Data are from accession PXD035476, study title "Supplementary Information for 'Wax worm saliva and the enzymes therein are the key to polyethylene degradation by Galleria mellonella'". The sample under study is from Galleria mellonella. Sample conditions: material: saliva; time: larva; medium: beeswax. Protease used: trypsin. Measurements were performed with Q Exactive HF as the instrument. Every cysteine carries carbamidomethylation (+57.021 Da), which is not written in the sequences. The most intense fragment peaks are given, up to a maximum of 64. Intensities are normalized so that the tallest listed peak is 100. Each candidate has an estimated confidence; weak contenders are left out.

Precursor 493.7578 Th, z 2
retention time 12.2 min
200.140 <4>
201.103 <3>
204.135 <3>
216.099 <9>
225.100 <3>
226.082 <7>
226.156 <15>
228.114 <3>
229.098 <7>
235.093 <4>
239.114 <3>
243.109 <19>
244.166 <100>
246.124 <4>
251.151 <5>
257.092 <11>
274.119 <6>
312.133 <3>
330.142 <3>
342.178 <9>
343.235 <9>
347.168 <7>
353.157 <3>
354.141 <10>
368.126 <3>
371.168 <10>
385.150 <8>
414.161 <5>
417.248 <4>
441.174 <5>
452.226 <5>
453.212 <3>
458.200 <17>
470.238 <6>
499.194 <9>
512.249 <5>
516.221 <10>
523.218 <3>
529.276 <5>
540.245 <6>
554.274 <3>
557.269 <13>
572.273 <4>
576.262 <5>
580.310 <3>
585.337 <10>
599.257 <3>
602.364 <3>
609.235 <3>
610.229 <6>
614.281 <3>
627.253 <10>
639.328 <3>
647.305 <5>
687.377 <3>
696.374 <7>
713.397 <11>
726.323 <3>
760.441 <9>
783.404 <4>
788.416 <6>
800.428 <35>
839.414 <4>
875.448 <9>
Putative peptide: WSQNQVPK - 99%
Mods: none | Error: +3.0 ppm | Matched intensity: 61% | Backbone bonds with an ion: 6 of 7 | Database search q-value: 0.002 | Source protein: Arylphorin-like (LOC113516215, A0ABM3N0F0) | Protein positions: 692-699 | Cleavage: one end was not made by the enzyme | Residues whose order the peaks leave open: P7-K8
Explained peaks:
244.17 y2
343.24 y3
585.34 y5
713.40 y6
800.43 y7
274.12 b2
516.22 b4
226.16 y2-H2O
696.37 y6-NH3
783.40 y7-NH3
385.15 b3-NH3
499.19 b4-NH3
627.25 b5-NH3
726.32 b6-NH3
246.12 a2
216.10 internal SQ
243.11 internal QN
312.13 internal SQN-H2O
330.14 internal SQN
342.18 internal NQV
371.17 internal QNQ
458.20 internal SQNQ
470.24 internal QNQV